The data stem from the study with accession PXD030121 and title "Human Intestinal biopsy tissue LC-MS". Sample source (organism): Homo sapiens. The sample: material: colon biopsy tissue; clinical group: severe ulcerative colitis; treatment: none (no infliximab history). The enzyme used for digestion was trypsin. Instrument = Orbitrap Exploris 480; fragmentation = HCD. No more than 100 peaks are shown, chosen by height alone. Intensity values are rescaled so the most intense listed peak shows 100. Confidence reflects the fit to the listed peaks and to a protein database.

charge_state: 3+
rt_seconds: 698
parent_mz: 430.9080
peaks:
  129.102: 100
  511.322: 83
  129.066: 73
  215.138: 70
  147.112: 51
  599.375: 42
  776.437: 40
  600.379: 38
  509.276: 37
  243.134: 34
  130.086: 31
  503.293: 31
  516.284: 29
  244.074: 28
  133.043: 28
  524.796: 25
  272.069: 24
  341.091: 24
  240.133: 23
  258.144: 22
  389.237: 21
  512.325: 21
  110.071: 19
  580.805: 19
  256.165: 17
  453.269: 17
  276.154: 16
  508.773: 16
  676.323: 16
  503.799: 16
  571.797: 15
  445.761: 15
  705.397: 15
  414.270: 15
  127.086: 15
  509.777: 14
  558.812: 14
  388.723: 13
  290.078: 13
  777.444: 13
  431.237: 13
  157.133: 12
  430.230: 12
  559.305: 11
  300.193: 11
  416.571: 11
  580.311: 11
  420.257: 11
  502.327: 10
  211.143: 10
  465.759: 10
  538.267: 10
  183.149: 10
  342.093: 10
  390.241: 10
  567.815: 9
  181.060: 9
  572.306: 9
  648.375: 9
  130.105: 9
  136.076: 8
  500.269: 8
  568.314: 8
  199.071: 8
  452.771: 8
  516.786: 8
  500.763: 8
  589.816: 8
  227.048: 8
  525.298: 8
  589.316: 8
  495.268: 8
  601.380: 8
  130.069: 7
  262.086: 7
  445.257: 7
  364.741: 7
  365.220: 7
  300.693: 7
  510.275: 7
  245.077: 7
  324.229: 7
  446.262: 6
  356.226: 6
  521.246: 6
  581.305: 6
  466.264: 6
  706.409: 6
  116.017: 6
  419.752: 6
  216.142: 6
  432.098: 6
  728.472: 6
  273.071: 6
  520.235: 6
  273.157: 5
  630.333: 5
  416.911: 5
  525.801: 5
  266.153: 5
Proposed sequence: LETK[+43.0058]AGHPPAVK, fairly high
Mods: carbamylation on K4 | Precursor mass error: -5.4 ppm | Bonds covered: 8 of 11 | Organism: Homo sapiens | Neutral mass: 1289.702 Da | Order taken from the database: T3-K4, P9-V11
Matched peaks: 110.071 -> immonium H; 129.102 -> y(1)-18; 130.086 -> y(1)-17; 130.105 -> y(1)-18 isotope; 147.112 -> y(1); 215.138 -> a(2); 216.142 -> a(2) isotope; 243.134 -> b(2); 256.165 -> y(5)(2+); 258.144 -> b(4)(2+); 300.193 -> y(3)-17; 365.220 -> internal PPAV; 388.723 -> y(8)(2+); 414.270 -> y(4); 465.759 -> y(9)-17(2+); 466.264 -> y(9)-17(2+) isotope; 511.322 -> y(5); 512.325 -> y(5) isotope; 516.284 -> y(10)-17(2+); 516.786 -> y(10)-17(2+) isotope; 524.796 -> y(10)(2+); 525.298 -> y(10)(2+) isotope; 525.801 -> y(10)(2+) 2nd isotope; 580.311 -> y(11)-18(2+); 580.805 -> y(11)-17(2+); 581.305 -> y(11)-17(2+) isotope; 589.316 -> y(11)(2+); 589.816 -> y(11)(2+) isotope; 648.375 -> y(6); 705.397 -> y(7); 776.437 -> y(8); 777.444 -> y(8) isotope